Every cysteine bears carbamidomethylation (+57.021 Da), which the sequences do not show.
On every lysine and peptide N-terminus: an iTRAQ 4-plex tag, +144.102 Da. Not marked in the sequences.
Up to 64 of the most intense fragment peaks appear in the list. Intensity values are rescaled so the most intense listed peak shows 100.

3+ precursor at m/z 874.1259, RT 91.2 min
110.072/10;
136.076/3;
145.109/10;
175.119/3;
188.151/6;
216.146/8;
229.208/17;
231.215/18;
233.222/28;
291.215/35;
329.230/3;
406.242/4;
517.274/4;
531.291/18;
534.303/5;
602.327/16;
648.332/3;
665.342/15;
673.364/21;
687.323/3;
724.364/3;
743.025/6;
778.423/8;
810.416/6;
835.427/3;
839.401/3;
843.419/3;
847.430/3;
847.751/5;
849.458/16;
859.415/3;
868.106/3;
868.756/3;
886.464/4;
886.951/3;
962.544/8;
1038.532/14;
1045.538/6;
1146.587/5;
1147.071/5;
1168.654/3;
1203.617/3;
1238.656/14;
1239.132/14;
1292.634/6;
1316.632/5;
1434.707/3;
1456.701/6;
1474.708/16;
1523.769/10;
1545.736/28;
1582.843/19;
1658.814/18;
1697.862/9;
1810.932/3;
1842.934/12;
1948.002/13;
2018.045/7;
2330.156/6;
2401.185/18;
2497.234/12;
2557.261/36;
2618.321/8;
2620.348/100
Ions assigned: none made
Call: none found

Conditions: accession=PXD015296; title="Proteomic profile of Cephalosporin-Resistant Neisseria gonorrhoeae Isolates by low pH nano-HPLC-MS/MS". Origin (species): Neisseria gonorrhoeae. Digest: trypsin. Spectra from Q Exactive.